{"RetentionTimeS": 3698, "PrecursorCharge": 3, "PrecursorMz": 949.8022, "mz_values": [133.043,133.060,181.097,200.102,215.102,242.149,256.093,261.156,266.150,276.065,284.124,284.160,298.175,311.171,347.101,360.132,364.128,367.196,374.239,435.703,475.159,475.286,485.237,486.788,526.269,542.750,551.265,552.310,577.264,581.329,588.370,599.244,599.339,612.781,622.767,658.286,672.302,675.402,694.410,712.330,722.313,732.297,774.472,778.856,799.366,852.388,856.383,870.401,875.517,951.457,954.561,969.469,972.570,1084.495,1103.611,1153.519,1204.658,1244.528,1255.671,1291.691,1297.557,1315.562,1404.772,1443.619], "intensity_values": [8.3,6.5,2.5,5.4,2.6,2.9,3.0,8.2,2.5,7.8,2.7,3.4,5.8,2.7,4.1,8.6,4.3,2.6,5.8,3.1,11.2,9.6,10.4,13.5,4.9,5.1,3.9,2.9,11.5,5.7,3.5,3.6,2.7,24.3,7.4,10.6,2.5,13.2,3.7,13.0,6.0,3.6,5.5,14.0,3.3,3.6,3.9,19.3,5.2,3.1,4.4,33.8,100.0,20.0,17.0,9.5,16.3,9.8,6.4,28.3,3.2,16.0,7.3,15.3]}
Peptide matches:
- LPSPMGESAVDC[+57.0215]AQLSTMPTVSLTIGGK	low, 40%
- IPSPMGESAVDC[+57.0215]AQLSTMPTVSLTIGGK	low, 40%
- PLSPMGESAVDC[+57.0215]AQLSTMPTVSLTIGGK	very low, 15%
Measured neutral mass: 2846.385 Da
Fragment matches (best match):
261.156  y3 +GGK
374.239  y4 +I
475.286  y5 +T
588.370  y6 +L
675.402  y7 +S
774.472  y8 +V
875.517  y9 +T
972.570  y10 +P
486.788  y10 2+
1103.611  y11 +M
552.310  y11 2+
1204.658  y12 +T
1291.691  y13 +S
1404.772  y14 +L
298.175  b3 +LPS
526.269  b5 +PM
712.330  b7 +GE
799.366  b8 +S
870.401  b9 +A
969.469  b10 +V
1084.495  b11 +D
1244.528  b12 +C[+57.0215]
1315.562  b13 +A
1443.619  b14 +Q
954.561  y10-H2O
852.388  b9-H2O
951.457  b10-H2O
1297.557  b13-H2O
200.102  internal-AQ
215.102  internal-VD
242.149  internal-QL
276.065  internal-DC[+57.0215]
347.101  internal-DC[+57.0215]A
360.132  internal-C[+57.0215]AQ
475.159  internal-DC[+57.0215]AQ
599.244  internal-PSPMGE
599.339  internal-PTVSLT
133.043  imm C(cam)

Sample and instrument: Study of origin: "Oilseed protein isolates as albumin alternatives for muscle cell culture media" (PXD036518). The study tests bulk oilseed protein isolates from rapeseed, cottonseed and soybean as cheap replacements for recombinant albumin in serum-free media for bovine muscle stem cells. The isolates were characterized by shotgun proteomics to relate their protein composition to their function in culture. Peptides were produced with trypsin as the protease. Acquisition details: instrument Orbitrap Exploris 480, fragmentation HCD.